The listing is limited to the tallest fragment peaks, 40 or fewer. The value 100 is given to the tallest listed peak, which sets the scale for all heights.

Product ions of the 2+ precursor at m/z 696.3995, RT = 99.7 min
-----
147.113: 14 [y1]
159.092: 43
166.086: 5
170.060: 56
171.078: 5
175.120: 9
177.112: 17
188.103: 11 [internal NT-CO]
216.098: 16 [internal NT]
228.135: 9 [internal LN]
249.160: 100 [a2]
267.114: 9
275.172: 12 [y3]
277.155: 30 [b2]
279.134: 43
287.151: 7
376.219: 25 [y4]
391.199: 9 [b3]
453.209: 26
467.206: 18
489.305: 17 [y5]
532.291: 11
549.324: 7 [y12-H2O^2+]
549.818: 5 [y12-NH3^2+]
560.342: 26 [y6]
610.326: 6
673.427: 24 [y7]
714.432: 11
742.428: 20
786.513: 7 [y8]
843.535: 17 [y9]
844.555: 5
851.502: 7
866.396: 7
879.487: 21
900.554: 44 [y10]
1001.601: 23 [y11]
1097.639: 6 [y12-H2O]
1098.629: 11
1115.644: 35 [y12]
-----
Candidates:
1. YLNTGGLLALTGAK	99%
Modifications: none | Elemental formula: C63H106N16O19 | Calculated mass: 1390.7820 Da | Precursor mass error: +1.7 ppm | Intensity explained: 56% | Protein's organism: Bombyx mori

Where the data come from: The sample material stems from Bombyx mori. Conditions of this sample: material: whole animal; time: egg, freshly laid (white); stage: egg. The digesting enzyme was trypsin. Fragmentation was carried out by HCD, with Orbitrap Exploris 480 as the instrument.